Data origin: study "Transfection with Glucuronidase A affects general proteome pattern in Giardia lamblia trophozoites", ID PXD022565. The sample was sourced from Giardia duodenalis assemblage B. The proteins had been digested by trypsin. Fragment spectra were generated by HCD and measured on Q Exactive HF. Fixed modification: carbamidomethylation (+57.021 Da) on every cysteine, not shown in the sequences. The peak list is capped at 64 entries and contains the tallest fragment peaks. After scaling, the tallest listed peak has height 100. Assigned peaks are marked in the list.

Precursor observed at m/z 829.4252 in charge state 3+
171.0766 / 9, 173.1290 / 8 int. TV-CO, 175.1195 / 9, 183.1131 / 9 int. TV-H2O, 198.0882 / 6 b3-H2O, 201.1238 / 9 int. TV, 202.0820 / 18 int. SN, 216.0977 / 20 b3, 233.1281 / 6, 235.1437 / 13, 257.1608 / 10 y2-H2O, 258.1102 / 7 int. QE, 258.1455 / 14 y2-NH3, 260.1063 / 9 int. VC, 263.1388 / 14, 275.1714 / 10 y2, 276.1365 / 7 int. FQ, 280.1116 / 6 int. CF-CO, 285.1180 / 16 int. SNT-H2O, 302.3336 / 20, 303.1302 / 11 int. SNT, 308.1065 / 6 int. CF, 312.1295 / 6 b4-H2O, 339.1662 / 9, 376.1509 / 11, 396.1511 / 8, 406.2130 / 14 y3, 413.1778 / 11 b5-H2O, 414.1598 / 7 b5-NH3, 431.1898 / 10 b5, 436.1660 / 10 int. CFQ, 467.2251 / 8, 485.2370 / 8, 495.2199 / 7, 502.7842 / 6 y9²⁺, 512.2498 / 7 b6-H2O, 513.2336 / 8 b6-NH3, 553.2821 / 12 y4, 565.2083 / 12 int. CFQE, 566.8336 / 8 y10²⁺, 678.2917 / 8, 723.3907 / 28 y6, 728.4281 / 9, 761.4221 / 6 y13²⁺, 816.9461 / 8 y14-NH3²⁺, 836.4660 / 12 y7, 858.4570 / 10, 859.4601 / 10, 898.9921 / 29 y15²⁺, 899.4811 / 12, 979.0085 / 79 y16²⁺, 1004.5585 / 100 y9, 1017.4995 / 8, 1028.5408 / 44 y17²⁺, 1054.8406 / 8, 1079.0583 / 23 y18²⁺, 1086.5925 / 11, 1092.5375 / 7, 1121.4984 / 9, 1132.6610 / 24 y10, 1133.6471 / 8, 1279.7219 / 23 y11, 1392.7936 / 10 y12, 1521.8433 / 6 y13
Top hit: GASNTVCFQELFKPAIGLFMQK (firm)
Elemental formula: C113H176N28O31S2 | Calculated monoisotopic mass: 2485.2498 Da | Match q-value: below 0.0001 | Precursor neutral mass: 2485.254 Da | Order not fixed by the main ion series: G1-S3, F8-Q9, P14-A15, G17-L18, Q21-K22